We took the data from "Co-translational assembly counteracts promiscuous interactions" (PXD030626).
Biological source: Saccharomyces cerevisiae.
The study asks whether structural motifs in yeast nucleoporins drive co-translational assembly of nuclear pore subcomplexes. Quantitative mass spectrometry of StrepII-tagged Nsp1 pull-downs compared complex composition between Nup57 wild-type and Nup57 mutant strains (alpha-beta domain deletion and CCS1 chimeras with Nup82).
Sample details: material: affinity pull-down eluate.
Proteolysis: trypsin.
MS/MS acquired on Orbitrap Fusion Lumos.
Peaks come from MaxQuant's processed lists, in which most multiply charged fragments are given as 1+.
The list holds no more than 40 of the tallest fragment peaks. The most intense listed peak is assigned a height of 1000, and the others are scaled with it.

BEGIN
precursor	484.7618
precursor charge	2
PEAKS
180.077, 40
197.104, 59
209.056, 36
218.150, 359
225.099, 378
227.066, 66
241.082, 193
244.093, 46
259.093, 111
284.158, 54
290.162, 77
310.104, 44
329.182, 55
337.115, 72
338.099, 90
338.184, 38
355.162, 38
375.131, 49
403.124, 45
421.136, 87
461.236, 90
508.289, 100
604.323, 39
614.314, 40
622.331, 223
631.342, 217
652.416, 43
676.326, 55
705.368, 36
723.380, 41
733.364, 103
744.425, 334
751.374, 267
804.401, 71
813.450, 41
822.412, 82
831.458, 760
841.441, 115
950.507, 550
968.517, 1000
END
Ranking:
1. HSLGLNEAK | 99%
Modifications: none; Molecular formula: C41H69N13O14; Monoisotopic mass: 967.5087 Da; Mass error: +0.4 ppm; Bonds covered: 7 of 8; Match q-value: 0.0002; Source protein: Protein SSD1 (SSD1, P24276); Organism: Saccharomyces cerevisiae; Neutral mass: 967.509 Da
Fragment annotation: a2 197.104 | y2 218.150 | b2 225.099 | int NE 244.093 | y3-H2O 329.182 | b3 338.184 | y4 461.236 | b5 508.289 | b6-H2O 604.323 | y6-NH3 614.314 | b6 622.331 | y6 631.342 | a7 723.380 | b7-H2O 733.364 | y7 744.425 | b7 751.374 | b8-H2O 804.401 | y8-H2O 813.450 | b8 822.412 | y8 831.458 | parent 968.517